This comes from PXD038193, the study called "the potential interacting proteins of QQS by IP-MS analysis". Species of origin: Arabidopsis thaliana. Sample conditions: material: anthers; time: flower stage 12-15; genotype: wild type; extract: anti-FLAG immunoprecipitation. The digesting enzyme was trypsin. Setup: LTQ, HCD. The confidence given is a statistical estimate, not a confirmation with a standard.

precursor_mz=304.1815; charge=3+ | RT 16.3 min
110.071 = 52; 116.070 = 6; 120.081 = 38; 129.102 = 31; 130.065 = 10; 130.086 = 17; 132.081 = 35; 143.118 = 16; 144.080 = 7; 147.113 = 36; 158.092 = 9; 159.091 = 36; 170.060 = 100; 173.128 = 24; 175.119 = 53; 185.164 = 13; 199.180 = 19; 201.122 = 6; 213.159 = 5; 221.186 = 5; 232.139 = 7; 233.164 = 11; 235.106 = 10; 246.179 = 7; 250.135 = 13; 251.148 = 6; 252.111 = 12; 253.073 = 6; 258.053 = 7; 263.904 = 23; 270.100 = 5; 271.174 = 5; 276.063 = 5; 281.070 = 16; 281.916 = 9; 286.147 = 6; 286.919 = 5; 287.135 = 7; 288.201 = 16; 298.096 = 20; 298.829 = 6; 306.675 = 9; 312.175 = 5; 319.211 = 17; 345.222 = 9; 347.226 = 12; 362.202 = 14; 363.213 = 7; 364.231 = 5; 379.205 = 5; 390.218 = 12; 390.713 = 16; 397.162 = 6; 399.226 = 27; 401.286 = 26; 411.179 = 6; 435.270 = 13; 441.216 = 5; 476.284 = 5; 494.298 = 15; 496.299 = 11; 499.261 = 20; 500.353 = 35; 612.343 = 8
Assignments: 175.12 (y1); 288.20 (y2); 401.29 (y3); 500.35 (y4); 319.21 (y5++); 399.23 (y6++); 411.18 (b3); 312.18 (b5++); 158.09 (y1-NH3); 271.17 (y2-NH3); 390.71 (y6-NH3++); 397.16 (int. C[Carbamidomethyl]HV); 110.07 (imm H)
Leading candidate: LC[Carbamidomethyl]HVLLR (very strong, 99%)
Molecular formula: C40H71N13O9S | Precursor error: +0.9 ppm | Matched intensity: 27% | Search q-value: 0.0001 | Measured neutral mass: 909.523 Da | Order not fixed by the main ion series: none